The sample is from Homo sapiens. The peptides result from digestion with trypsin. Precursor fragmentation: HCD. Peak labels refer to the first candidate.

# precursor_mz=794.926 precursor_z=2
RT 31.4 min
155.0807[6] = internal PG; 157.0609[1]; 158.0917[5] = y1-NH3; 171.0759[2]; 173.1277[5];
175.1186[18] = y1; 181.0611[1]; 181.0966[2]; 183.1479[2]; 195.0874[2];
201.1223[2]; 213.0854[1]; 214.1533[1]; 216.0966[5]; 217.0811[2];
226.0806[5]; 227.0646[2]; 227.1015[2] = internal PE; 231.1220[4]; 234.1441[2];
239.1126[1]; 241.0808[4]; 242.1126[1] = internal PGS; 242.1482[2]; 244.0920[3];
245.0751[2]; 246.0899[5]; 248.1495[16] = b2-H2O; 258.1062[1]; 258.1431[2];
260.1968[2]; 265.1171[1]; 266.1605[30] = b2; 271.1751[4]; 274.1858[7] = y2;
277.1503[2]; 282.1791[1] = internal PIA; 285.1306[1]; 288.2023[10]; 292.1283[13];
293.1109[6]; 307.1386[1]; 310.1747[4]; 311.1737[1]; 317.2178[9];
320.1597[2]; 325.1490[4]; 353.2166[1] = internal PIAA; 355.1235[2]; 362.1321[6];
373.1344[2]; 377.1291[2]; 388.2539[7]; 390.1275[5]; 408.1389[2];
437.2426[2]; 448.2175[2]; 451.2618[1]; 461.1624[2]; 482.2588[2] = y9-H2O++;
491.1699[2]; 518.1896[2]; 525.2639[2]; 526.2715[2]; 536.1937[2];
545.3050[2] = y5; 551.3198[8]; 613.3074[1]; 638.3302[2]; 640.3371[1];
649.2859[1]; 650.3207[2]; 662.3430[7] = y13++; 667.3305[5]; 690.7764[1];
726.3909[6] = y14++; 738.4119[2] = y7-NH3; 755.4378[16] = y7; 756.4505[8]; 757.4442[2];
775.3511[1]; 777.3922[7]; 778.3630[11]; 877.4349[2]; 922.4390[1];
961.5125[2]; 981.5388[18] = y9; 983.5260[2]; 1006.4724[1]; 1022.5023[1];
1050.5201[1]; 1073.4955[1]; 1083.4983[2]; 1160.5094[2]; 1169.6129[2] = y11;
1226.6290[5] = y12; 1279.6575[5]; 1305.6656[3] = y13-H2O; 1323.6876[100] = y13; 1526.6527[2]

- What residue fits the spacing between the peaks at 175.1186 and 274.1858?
  Observed 99.0672, residue mass 99.0684, matched to valine (V).

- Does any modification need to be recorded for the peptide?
  No, there is none to report.

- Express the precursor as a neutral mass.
  Computed: 1587.837 Da. Method: (m/z − 1.00728) × 2.

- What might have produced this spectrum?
  HKPGSTPEPIAAEVR, 99%

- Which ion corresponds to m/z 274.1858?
  m/z: 274.1858 | Ion: y2 | Description: the last 2 residues (VR), charge 1+

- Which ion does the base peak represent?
  The ion y13 accounts for m/z 1323.6876: the last 13 residues (PGSTPEPIAAEVR), charge 1+.